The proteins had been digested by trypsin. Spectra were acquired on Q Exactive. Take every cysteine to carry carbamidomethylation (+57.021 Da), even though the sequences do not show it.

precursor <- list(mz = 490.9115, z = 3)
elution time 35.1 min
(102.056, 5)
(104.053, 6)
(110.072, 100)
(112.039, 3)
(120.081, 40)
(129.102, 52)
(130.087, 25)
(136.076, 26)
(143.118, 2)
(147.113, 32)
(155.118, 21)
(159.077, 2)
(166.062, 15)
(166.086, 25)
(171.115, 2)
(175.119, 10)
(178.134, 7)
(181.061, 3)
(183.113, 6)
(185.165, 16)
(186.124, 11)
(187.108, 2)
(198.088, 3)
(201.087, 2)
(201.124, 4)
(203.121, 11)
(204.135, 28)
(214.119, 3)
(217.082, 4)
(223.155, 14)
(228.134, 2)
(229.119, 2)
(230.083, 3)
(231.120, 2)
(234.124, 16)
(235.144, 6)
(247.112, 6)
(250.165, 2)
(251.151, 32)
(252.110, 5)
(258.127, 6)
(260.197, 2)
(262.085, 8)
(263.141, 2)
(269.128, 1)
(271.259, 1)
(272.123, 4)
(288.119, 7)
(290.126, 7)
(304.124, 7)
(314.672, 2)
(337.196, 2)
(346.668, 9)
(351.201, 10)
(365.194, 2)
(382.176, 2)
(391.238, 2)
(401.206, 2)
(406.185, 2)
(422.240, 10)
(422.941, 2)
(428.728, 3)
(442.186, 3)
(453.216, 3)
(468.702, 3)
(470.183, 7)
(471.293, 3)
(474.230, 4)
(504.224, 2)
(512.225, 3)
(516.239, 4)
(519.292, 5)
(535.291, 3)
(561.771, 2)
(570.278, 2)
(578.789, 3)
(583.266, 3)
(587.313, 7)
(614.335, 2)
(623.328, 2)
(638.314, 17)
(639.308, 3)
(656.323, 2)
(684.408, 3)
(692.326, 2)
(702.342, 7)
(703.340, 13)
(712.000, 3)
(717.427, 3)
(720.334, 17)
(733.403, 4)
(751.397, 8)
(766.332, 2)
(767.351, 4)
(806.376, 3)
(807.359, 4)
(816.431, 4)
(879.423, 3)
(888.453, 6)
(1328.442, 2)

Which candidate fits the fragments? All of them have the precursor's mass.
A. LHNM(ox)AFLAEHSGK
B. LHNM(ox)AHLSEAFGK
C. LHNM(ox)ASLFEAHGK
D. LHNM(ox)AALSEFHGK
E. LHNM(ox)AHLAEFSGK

Candidate B. b and y ions matched to peaks: 7 for A, 12 for B, 7 for C, 7 for D and 10 for E.

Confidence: very high
Peak annotations:
147.11,y1
204.14,y2
351.20,y3
422.24,y4
638.31,y6
751.40,y7
888.45,y8
453.22,y12^3
251.15,b2
365.19,b3
512.23,b4
583.27,b5
720.33,b6
129.10,y1-H2O
130.09,y1-NH3
186.12,y2-H2O
187.11,y2-NH3
656.32,b6-CH4SO
516.24,b9-H2O^2
223.16,a2
337.20,a3
692.33,a6
183.11,internal-LS-H2O
201.09,internal-EA
201.12,internal-LS
217.08,internal-SE
252.11,internal-HN
262.09,internal-NM(ox)
288.12,internal-SEA
401.21,internal-LSEA
470.18,internal-HNM(ox)A
102.06,immonium E
104.05,immonium M
110.07,immonium H
120.08,immonium F